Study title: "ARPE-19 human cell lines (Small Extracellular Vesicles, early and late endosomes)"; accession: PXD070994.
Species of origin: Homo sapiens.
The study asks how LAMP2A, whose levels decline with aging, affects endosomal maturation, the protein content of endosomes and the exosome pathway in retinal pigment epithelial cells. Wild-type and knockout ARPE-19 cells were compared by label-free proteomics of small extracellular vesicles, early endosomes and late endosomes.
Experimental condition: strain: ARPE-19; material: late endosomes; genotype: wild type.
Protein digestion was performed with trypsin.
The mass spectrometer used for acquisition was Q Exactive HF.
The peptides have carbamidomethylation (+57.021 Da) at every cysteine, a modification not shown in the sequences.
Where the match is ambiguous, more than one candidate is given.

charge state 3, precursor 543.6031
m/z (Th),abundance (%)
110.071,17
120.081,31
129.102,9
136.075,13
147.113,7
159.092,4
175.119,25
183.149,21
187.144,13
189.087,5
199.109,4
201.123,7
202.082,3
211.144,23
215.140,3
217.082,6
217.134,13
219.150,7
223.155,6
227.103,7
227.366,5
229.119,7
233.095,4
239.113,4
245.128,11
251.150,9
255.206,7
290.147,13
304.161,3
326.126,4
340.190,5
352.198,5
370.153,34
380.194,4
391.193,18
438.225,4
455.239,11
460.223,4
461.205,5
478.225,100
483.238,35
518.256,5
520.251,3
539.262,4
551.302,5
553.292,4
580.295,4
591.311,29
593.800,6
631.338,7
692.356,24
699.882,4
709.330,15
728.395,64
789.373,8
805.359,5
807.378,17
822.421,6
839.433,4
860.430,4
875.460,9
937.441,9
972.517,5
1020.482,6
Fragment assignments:
110.071: imm. H
175.119: y1
187.144: internal TL-CO
189.087: internal DT-CO
199.109: internal PE-CO
201.123: internal LS
215.140: internal TL
217.082: internal DT
223.155: internal HL-CO
227.103: internal PE
229.119: internal LD
233.095: b2
239.113: internal TH
251.150: internal HL
304.161: y2
352.198: internal THL
370.153: b3
391.193: y3
455.239: a4
461.205: y4-NH3
478.225: y4
483.238: b4
580.295: b5
591.311: y5
692.356: y6
709.330: b6
789.373: y7-H2O
807.378: y7
822.421: b7
937.441: b8
1020.482: b9-H2O
Hits:
- MTHLPELDTLSSER, confident
Elemental formula: C68H113N19O25S | Calculated monoisotopic mass: 1627.7876 Da | Mass error: -0.1 ppm | Taxon: Homo sapiens | Order not shown by the fragments: M1-T2
Likely interfering peptide: LPFPIIDDR (2+), giving b2 211.144, y2 290.147, y4 518.256, y5 631.338, y6 728.395, y7 875.460, y8 972.517